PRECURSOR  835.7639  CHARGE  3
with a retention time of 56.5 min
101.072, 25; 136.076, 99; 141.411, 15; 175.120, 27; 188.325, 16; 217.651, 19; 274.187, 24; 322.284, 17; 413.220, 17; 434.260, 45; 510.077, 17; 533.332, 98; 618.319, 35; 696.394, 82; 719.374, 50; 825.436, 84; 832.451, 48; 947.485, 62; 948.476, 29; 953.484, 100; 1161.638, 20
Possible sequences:
1) [TMTpro]-EVYEQLYDTLDITGSAEVR (prob. 99%)
Mods: a TMTpro tag on the N-terminus
Share of listed intensity explained: 73%
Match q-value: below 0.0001
Source protein: Protein lin-7 homolog B (Lin7b, O88951)
Position in protein: 52-70
Fragment matches:
175.120,y1
274.187,y2
618.319,y6
719.374,y7
832.451,y8
947.485,y9
434.260,b1
533.332,b2
696.394,b3
825.436,b4
101.072,imm(Q)
136.076,imm(Y)

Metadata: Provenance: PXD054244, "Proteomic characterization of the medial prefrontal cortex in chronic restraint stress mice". Derived from Mus musculus. Sample conditions: material: medial prefrontal cortex. The protein sample was treated with trypsin for digestion. MS/MS acquired on Orbitrap Fusion Lumos.